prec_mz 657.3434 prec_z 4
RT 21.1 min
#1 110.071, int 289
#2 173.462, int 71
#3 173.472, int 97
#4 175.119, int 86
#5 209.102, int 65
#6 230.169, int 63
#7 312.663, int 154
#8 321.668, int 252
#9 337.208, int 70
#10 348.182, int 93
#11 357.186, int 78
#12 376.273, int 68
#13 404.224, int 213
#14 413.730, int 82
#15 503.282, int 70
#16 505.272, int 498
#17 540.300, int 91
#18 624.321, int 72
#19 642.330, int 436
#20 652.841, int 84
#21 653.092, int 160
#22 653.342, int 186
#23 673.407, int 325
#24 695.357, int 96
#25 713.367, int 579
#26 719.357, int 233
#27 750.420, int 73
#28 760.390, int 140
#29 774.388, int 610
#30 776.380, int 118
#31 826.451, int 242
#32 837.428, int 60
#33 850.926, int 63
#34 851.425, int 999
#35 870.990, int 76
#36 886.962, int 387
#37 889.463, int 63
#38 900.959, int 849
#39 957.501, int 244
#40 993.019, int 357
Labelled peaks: 175.119 is y1; 404.224 is y4; 505.272 is y5; 642.330 is y6; 321.668 is y6 2+; 713.367 is y7; 357.186 is y7 2+; 826.451 is y8; 413.730 is y8 2+; 540.300 is y11 2+; 653.342 is y13 2+; 503.282 is b3; 719.357 is b5; 776.380 is b6; 889.463 is b7; 774.388 is b12 2+; 851.425 is b14 2+; 900.959 is b15 2+; 957.501 is b16 2+; 993.019 is b17 2+; 624.321 is y6-H2O; 312.663 is y6-H2O 2+; 695.357 is y7-H2O; 348.182 is y7-H2O 2+; 652.841 is prec-H2O 4+; 653.092 is prec-NH3 4+; 209.102 is internal-AH; 110.071 is imm(H); 230.169 is tag ion
Proposed sequence: (+229.16)-AAMTN(+0.98)GIFREPEPGVIAHTAASR, high
PTMs: a TMT 6/10/11-plex tag on the N-terminus and deamidation on N5; Elemental formula: C111[13C]4H185N32[15N]O35S; Theoretical neutral mass: 2625.3536 Da; Precursor mass error: -3.5 ppm; Backbone bonds with an ion: 13 of 22; Protein match: O-methyltransferase C-terminal domain-containing protein (CTHT_0014040, G0S1L6); Protein positions: 208-230; Organism: Chaetomium thermophilum; Order taken from the database: A1-M3, T4-N5, F8-E10, P11-E12, P13-G14, A20-S22

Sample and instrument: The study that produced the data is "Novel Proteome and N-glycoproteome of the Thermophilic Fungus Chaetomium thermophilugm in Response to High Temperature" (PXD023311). organism=Thermochaetoides thermophila. The enzyme used for digestion was trypsin. Run on Q Exactive Plus, fragmented with HCD.